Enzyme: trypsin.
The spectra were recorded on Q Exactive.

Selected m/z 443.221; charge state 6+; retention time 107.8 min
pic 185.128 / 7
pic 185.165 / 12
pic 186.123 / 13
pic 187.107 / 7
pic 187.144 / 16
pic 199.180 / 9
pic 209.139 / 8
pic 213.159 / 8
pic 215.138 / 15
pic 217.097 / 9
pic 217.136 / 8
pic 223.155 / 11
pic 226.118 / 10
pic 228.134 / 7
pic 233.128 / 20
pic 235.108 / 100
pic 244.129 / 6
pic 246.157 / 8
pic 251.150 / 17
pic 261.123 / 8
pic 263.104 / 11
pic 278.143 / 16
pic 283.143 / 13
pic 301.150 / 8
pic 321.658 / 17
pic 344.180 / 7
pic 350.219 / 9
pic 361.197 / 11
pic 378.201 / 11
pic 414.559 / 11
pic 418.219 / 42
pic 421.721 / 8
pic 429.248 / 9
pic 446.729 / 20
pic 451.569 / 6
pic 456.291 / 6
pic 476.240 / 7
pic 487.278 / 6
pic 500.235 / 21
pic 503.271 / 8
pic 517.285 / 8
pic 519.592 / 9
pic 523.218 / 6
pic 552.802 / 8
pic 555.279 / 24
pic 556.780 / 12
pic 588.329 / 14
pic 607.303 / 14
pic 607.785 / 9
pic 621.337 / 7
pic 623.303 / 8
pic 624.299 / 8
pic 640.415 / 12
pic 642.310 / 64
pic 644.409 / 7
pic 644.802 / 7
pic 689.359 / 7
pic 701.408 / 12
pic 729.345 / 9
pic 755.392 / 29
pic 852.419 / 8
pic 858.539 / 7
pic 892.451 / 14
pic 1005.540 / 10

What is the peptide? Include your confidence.
DFGKDKPYFDAEHVIHISHGWR (confidence 0.99)

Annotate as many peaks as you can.
185.165 int. VI-CO, 186.123 int. GK, 213.159 int. VI, 223.155 int. IH-CO, 233.128 int. PY-CO, 235.108 a2, 244.129 int. KD, 251.150 int. IH, 261.123 int. PY, 263.104 b2, 278.143 y4++, 301.150 int. GKD, 321.658 y5++, 350.219 int. HVI, 361.197 y2, 378.201 y6++, 414.559 y10+++, 418.219 y3, 429.248 int. GKDK, 446.729 y7++, 487.278 int. HVIH, 503.271 y8++, 519.592 y13+++, 523.218 int. PYFD, 552.802 y9++, 555.279 y4, 621.337 y10++, 624.299 y5-H2O, 642.310 y5, 755.392 y6, 852.419 y14++, 892.451 y7, 1005.540 y8